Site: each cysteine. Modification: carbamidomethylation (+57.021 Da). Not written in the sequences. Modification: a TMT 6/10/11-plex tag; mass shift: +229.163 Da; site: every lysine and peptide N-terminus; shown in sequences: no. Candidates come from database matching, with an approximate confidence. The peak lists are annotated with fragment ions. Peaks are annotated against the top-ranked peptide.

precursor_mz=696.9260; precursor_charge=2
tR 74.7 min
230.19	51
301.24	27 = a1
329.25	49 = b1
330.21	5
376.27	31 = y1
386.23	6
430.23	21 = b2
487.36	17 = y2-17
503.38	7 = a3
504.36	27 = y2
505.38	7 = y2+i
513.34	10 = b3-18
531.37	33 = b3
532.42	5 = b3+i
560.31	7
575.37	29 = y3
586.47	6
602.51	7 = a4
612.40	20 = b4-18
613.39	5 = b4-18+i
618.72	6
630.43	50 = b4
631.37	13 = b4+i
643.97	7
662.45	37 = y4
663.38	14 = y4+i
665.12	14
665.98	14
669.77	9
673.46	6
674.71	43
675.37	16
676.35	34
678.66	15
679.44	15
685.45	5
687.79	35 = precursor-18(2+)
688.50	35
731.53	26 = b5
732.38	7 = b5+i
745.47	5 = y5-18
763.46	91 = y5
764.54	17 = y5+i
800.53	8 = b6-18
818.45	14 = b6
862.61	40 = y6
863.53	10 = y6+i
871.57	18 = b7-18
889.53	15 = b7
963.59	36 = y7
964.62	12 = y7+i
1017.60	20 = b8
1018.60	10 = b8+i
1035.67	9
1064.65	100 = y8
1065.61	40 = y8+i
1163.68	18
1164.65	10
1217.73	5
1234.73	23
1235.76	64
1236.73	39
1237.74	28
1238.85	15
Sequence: VTTVTSAQK, confident
Precursor error: -1.1 ppm | Matched intensity: 65% | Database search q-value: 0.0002 | Taxon: Homo sapiens | Neutral mass: 1391.837 Da | Residues the ladder does not order: none

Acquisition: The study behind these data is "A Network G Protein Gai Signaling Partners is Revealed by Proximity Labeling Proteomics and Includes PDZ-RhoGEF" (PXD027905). Derived from Homo sapiens. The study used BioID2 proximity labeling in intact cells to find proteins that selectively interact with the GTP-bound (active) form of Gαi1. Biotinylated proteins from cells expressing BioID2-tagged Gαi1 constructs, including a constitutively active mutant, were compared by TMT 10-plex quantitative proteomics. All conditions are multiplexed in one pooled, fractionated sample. Digestion protease: trypsin. Precursors were fragmented using CID; instrument: Orbitrap Fusion. MS2 resolution: low (0.5 m/z tolerance).